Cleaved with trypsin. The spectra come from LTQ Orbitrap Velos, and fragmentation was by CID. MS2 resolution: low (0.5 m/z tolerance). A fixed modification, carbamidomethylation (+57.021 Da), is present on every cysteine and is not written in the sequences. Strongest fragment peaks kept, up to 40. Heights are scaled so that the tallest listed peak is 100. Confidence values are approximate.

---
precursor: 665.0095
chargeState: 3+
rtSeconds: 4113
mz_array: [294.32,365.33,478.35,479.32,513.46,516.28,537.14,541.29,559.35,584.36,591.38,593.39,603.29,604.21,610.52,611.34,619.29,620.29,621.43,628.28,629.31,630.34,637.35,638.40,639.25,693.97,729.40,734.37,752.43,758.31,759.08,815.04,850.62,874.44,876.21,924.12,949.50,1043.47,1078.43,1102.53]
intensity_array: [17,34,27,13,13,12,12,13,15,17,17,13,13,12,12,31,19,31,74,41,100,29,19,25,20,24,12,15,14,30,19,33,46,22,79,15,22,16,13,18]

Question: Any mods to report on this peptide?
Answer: No, nothing to report.

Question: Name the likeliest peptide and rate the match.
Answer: EIPADIIYEDDQILAFK, very high

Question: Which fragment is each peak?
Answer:
y2 294.32
y3 365.33
y4 478.35
y5 591.38
y10^2+ 621.43
y12^2+ or b7-H2O 734.37
b7 752.43
b13^2+ 758.31
b14^2+ 815.04
b15^2+ 850.62
y15^2+ 876.21
y8 949.50
y9 1078.43

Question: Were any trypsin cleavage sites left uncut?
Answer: No site was missed.